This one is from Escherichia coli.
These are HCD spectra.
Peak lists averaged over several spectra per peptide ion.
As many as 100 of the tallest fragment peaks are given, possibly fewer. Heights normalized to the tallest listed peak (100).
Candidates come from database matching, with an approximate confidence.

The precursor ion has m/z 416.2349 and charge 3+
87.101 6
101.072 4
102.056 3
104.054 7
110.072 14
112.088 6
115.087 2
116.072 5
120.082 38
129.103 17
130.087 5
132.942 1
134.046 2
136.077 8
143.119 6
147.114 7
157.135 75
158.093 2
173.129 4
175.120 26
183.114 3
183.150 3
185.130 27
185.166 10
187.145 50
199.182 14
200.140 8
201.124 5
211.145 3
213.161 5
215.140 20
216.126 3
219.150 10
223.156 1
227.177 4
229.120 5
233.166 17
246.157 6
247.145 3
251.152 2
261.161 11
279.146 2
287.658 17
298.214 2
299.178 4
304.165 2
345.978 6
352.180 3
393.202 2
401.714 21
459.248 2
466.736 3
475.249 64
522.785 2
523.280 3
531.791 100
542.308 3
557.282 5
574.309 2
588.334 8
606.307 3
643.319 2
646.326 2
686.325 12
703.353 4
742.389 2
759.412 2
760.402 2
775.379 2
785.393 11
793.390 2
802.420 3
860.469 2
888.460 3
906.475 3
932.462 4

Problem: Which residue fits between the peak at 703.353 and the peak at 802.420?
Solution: Observed 99.067, residue mass 99.068, matched to valine (V).

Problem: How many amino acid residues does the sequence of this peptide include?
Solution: Length: 10 residues.

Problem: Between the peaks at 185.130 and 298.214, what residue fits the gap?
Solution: The peaks are 113.084 apart, matching leucine or isoleucine (L/I) with residue mass 113.084.

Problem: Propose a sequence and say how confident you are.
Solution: ALLFVENRER
P(correct): 0.99
Close rivals: -

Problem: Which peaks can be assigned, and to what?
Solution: y1 at 175.120 | y2 at 304.165 | y4 at 574.309 | y4^2+ at 287.658 | y5 at 703.353 | y5^2+ at 352.180 | y6 at 802.420 | y6^2+ at 401.714 | y7^2+ at 475.249 | y8^2+ at 531.791 | y9^2+ at 588.334 | b2 at 185.130 | b3 at 298.214 | y1-17 at 158.093 | y4-17 at 557.282 | y4-17^2+ at 279.146 | y5-17 at 686.325 | y6-17 at 785.393 | y6-17^2+ at 393.202 | y7-17 at 932.462 | y7-17^2+ at 466.736 | y8-18^2+ at 522.785 | y8-17^2+ at 523.280 | a2 at 157.135 | internal LL-28 at 199.182 | internal VE-28 at 201.124 | internal FV-28 at 219.150 | internal LL at 227.177 | internal VE at 229.120 | internal LF-28 at 233.166 | internal FV at 247.145 | internal LF at 261.161 | Imm-E at 102.056 | Imm-R-17 at 112.088 | Imm-F at 120.082